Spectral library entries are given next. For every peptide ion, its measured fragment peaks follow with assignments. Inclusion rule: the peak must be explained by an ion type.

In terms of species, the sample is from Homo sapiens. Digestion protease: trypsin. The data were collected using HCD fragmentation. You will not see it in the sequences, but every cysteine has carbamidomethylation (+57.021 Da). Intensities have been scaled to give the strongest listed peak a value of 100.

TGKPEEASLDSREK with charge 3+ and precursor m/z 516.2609
- 102.055:10 <immonium E>
- 129.102:77 <y1-H2O>
- 130.087:10 <y1-NH3>
- 131.081:4 <a2>
- 147.113:16 <y1>
- 159.077:7 <b2>
- 173.129:5 <int(SL-CO)>
- 186.124:24 <int(GK)>
- 199.109:7 <int(PE-CO)>
- 201.125:3 <int(SL)>
- 227.102:15 <int(PE)>
- 258.147:5 <y2-H2O>
- 260.149:12 <y4 2+>
- 269.161:3 <b3-H2O>
- 276.158:8 <y2>
- 287.174:5 <b3>
- 317.664:5 <y5 2+>
- 355.200:9 <int(KPE)>
- 356.147:10 <int(PEE)>
- 357.179:6 <b7 2+>
- 374.206:6 <y6 2+>
- 391.690:6 <b8-H2O 2+>
- 417.723:9 <y7 2+>
- 427.184:6 <int(PEEA)>
- 453.241:6 <y8 2+>
- 482.582:8 <y13 3+>
- 510.256:12 <precursor-H2O 3+>
- 519.287:25 <y4>
- 582.285:8 <y10 2+>
- 616.312:6 <y5-H2O>
- 621.810:14 <y11-H2O 2+>
- 630.807:100 <y11 2+>
- 634.315:48 <y5>
- 642.306:11 <b6>
- 685.844:10 <y12-H2O 2+>
- 694.859:7 <y12 2+>
- 713.352:10 <b7>
- 723.371:9 <y13 2+>
- 747.402:19 <y6>
- 782.377:9 <b8-H2O>
- 800.375:16 <b8>
- 834.431:25 <y7>
- 905.461:13 <y8>
- 1034.514:10 <y9>
Confidence: 0.99

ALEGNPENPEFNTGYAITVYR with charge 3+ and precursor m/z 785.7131
- 120.081:41 <immonium F>
- 136.076:34 <immonium Y>
- 157.133:37 <a2>
- 172.072:3 <int(GN)>
- 175.119:23 <y1>
- 185.128:31 <b2>
- 199.108:15 <int(PE-CO)>
- 212.103:7 <int(NP)>
- 216.098:4 <int(NT)>
- 227.102:34 <int(PE)>
- 243.133:3 <int(LE)>
- 244.093:14 <int(EN)>
- 262.118:9 <int(FN)>
- 273.120:4 <int(NTG)>
- 283.103:14 <int(EGN-H2O)>
- 301.113:12 <int(EGN)>
- 314.171:9 <b3>
- 321.155:8 <y2-NH3>
- 338.183:14 <y2>
- 341.146:52 <int(NPE)>
- 374.171:8 <int(PEF)>
- 437.250:21 <y3>
- 468.210:13 <b5-NH3>
- 485.235:25 <b5>
- 488.214:19 <int(NPEF)>
- 538.299:72 <y4>
- 567.243:11 <int(PENPE)>
- 589.264:8 <int(PEFNT)>
- 651.381:68 <y5>
- 694.303:10 <b7-NH3>
- 711.330:7 <b7>
- 714.313:4 <int(PENPEF)>
- 722.421:100 <y6>
- 756.877:11 <y13-H2O 2+>
- 757.372:15 <y13-NH3 2+>
- 765.887:10 <y13 2+>
- 808.352:13 <b8-NH3>
- 825.374:31 <b8>
- 885.486:50 <y7>
- 926.949:10 <y16-H2O 2+>
- 927.449:14 <y16-H2O 2+ M+1>
- 935.946:4 <y16 2+>
- 942.505:100 <y8>
- 1043.550:35 <y9>
- 1051.471:11 <b10>
- 1139.581:10 <y10-H2O>
- 1157.593:38 <y10>
- 1286.648:12 <y11-H2O>
- 1304.667:21 <y11>
- 1512.750:10 <y13-H2O>
- 1530.757:7 <y13>
Confidence: 0.99

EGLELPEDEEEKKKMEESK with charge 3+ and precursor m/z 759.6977
- 102.056:9 <a1>
- 129.104:4 <y1-H2O>
- 130.087:1 <y1-NH3>
- 143.119:2 <int(GL-CO)>
- 147.114:2 <y1>
- 159.078:2 <a2>
- 169.062:4 <b2-H2O>
- 171.114:3 <int(GL)>
- 187.073:15 <b2>
- 199.109:1 <int(PE-CO)>
- 215.141:4 <int(LE-CO)>
- 216.135:1 <y2-H2O>
- 227.104:1 <int(PE)>
- 234.146:8 <y2>
- 243.136:19 <int(LE)>
- 272.159:3 <a3>
- 282.144:17 <b3-H2O>
- 300.155:12 <b3>
- 342.128:3 <int(PED)>
- 345.176:2 <y3-H2O>
- 356.217:3 <int(LEL)>
- 363.186:2 <y3>
- 401.201:2 <a4>
- 411.186:31 <b4-H2O>
- 413.237:2 <int(GLEL)>
- 429.197:10 <b4>
- 471.171:2 <int(PEDE)>
- 492.230:2 <y4>
- 514.286:4 <a5>
- 524.270:3 <b5-H2O>
- 542.281:3 <b5>
- 600.216:1 <int(PEDEE)>
- 623.268:3 <y5>
- 633.325:1 <y10 2+>
- 697.845:2 <y11 2+>
- 698.346:3 <y11 2+ M+1>
- 729.258:1 <int(PEDEEE)>
- 751.364:3 <y6>
- 753.692:2 <precursor-H2O 3+>
- 755.356:5 <y12 2+>
- 810.869:1 <y13-H2O 2+>
- 811.371:1 <y13-NH3 2+>
- 819.876:4 <y13 2+>
- 859.398:8 <y14-H2O 2+>
- 868.404:100 <y14 2+>
- 879.457:2 <y7>
- 915.939:2 <y15-H2O 2+>
- 924.946:20 <y15 2+>
- 980.463:5 <y16-H2O 2+>
- 989.467:12 <y16 2+>
- 1007.548:1 <y8>
- 1046.009:1 <y17 2+>
- 1074.515:1 <y18 2+>
- 1075.024:2 <y18 2+ M+1>
- 1136.588:1 <y9>
Confidence: 0.99